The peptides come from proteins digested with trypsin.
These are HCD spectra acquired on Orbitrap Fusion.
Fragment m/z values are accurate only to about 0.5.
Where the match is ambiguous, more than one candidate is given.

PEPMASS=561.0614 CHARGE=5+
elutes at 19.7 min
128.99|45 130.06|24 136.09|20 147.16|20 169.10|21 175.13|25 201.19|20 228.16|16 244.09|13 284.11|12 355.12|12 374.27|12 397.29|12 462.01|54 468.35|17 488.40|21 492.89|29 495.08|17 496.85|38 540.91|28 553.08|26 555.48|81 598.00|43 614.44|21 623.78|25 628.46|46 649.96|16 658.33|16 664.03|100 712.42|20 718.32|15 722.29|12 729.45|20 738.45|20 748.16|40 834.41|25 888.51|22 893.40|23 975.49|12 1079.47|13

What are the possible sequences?
KDAGEFAHHDFAPALDSGTSEEDRAK
Match probability: 99%
Other contenders: none

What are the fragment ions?
b12++	664.03
b11++	628.46
y1-H2O	128.99
b14++	748.16
y9++	496.85
y7	834.41
y2-NH3	201.19
b13++	712.42
y14++	738.45
y1	147.16
y6-H2O or y14-H2O++	729.45
y8++	468.35
b2	244.09
y10	1079.47
b4-NH3	355.12
y3	374.27